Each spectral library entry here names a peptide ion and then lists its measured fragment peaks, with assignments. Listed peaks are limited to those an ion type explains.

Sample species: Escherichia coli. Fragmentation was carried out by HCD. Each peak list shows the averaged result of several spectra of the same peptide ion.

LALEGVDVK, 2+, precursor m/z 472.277
    72.081 <10.6> = imm(V)
    84.045 <3.9> = imm(E-H2O)
    84.081 <4.8> = imm(K-NH3)
    86.097 <100.0> = imm(L/I)
    102.055 <3.8> = imm(E)
    129.102 <19.7> = y1-H2O
    130.086 <8.7> = y1-NH3
    147.113 <22.6> = y1
    157.133 <50.0> = a2
    185.128 <36.5> = b2
    187.071 <2.8> = int. EG
    215.139 <9.5> = int. LE-CO
    228.171 <2.7> = y2-H2O
    243.134 <9.9> = int. LE
    246.181 <27.3> = y2
    272.124 <8.4> = int. GVD
    298.212 <2.6> = b3
    300.156 <6.2> = int. LEG
    343.197 <3.7> = y3-H2O
    361.208 <11.9> = y3
    401.166 <10.6> = int. EGVD
    460.277 <3.5> = y4
    517.298 <20.3> = y5
    628.330 <3.5> = y6-H2O
    646.340 <13.0> = y6
    759.425 <9.4> = y7
    830.462 <6.5> = y8
Match confidence: 99%

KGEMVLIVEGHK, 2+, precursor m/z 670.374
    101.108 <13.3> = a1
    104.053 <20.9> = imm(M)
    110.072 <92.3> = imm(H)
    129.102 <100.0> = y1-H2O
    130.086 <24.2> = y1-NH3
    147.113 <28.3> = y1
    186.124 <19.1> = b2
    266.161 <14.8> = y2-H2O
    284.171 <24.7> = y2
    315.166 <22.5> = b3
    341.193 <42.6> = y3
    446.206 <14.6> = b4
    470.236 <25.6> = y4
    517.279 <15.3> = a5
    545.273 <22.7> = b5
    569.304 <32.4> = y5
    658.358 <18.5> = b6
    682.387 <29.0> = y6
    771.442 <16.7> = b7
    795.472 <45.2> = y7
    894.539 <22.0> = y8
    999.552 <13.3> = b9
    1025.580 <17.3> = y9
    1056.575 <14.6> = b10
    1211.646 <29.9> = y11
Match confidence: 99%

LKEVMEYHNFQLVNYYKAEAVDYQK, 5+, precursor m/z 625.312
    242.188 <22.2> = b2
    250.121 <36.9> = int. NY-CO
    258.146 <17.1> = y2-NH3
    275.173 <20.2> = y2
    278.116 <21.0> = int. NY
    286.142 <14.6> = int. AVD
    292.168 <14.3> = b5-H2O++
    371.234 <14.5> = b3
    438.237 <30.2> = y3
    441.180 <18.9> = int. NYY
    526.276 <23.3> = y9++
    553.265 <45.5> = y4
    572.780 <21.3> = b9++
    607.811 <22.3> = y10++
    646.315 <31.7> = b10++
    652.333 <18.3> = y5
    689.343 <23.3> = y11++
    701.836 <15.3> = b11-NH3++
    710.345 <100.0> = b11++
    723.372 <23.3> = y6
    730.380 <11.5> = b6
    737.853 <18.9> = y12-NH3++
    746.364 <99.0> = y12++
    758.377 <12.7> = b12-NH3++
    766.888 <47.1> = b12++
    795.902 <17.7> = y13++
    852.422 <25.9> = y7
    923.453 <61.7> = y8
    1051.552 <30.2> = y9
    1214.614 <19.5> = y10
Match confidence: 99%